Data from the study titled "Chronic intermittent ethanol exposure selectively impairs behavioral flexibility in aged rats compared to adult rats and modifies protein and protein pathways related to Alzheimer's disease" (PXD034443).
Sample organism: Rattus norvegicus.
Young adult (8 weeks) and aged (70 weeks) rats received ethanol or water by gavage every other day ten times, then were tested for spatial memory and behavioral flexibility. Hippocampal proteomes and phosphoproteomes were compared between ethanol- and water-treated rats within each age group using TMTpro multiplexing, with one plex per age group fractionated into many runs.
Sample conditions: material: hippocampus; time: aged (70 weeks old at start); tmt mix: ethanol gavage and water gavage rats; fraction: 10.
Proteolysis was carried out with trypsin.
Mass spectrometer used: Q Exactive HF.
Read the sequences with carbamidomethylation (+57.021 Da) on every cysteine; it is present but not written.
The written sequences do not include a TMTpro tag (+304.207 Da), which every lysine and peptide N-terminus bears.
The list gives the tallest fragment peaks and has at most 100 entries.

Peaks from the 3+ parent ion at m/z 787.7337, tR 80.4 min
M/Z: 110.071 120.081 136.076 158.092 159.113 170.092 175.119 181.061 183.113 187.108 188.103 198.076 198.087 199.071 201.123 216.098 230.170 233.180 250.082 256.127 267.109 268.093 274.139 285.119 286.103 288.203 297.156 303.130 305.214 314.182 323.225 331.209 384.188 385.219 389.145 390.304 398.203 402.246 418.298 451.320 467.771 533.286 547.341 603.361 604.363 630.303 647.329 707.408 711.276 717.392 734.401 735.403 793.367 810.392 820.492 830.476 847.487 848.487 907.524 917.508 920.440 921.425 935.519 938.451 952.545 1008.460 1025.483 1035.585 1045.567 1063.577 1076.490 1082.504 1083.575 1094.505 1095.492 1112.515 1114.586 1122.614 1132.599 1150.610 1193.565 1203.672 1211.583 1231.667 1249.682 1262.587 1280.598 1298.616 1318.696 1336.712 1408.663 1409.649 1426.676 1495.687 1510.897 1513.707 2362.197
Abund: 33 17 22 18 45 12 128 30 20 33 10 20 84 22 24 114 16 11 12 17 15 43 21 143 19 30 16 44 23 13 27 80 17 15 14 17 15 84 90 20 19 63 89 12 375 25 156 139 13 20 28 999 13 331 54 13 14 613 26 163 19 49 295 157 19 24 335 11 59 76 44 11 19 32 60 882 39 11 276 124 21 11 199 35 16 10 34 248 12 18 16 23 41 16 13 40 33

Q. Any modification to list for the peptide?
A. The answer is no.

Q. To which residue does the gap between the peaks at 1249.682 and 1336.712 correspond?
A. They sit 87.030 apart, and that matches serine (S) (residue mass 87.032).

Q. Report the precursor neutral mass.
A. That works out to 2360.179 Da: (m/z − 1.00728) × 3.

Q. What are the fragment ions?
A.
mz,ion
735.403,b_4+
1112.515,y_10+
848.487,b_5+
604.363,b_3+
1025.483,y_9+
810.392,y_7+
935.519,b_6+
1132.599,b_8-H2O+
1298.616,y_12+
1211.583,y_11+
917.508,b_6-H2O+
938.451,y_8+
647.329,y_6+
285.119,internal SQS-H2O
707.408,a_4+
175.119,y_1+
1150.610,b_8+
216.098,internal SQ
418.298,b_1+
547.341,b_2+
198.087,internal SQ-H2O
402.246,y_4+
331.209,y_3+
1063.577,b_7+
533.286,y_5+
1095.492,y_10-NH3+
1045.567,b_7-H2O+
820.492,a_5+
921.425,y_8-NH3+
159.113,internal SV-CO
303.130,internal SQS
1426.676,y_13+
1513.707,y_14+
1231.667,b_9-H2O+
1280.598,y_12-H2O+
187.108,internal SV
1094.505,y_10-H2O+
907.524,a_6+
630.303,y_6-NH3+
1008.460,y_9-NH3+
201.123,internal LS
1409.649,y_13-NH3+
305.214,cleaved tag
136.076,Imm-Y
1193.565,y_11-H2O+
274.139,internal SVS
183.113,internal LS-H2O
717.392,b_4-H2O+
158.092,y_1-NH3+
1336.712,b_10+
390.304,a_1+
1249.682,b_9+
1495.687,y_14-H2O+
1408.663,y_13-H2O+
385.219,y_4-NH3+
314.182,y_3-NH3+
793.367,y_7-NH3+
830.476,b_5-H2O+
1318.696,b_10-H2O+
1035.585,a_7+
1122.614,a_8+
188.103,internal SQ-CO

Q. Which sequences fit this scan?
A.
#1 LEGMLSQSVSSQYNMAGVR [high, 99%]

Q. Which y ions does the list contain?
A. y1, y3, y4, y5, y6, y7, y8, y9, y10, y11, y12, y13 and y14.

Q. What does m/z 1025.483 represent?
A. The peak at m/z 1025.483 comes from y_9+, that is, the last 9 residues (SQYNMAGVR), charge 1+.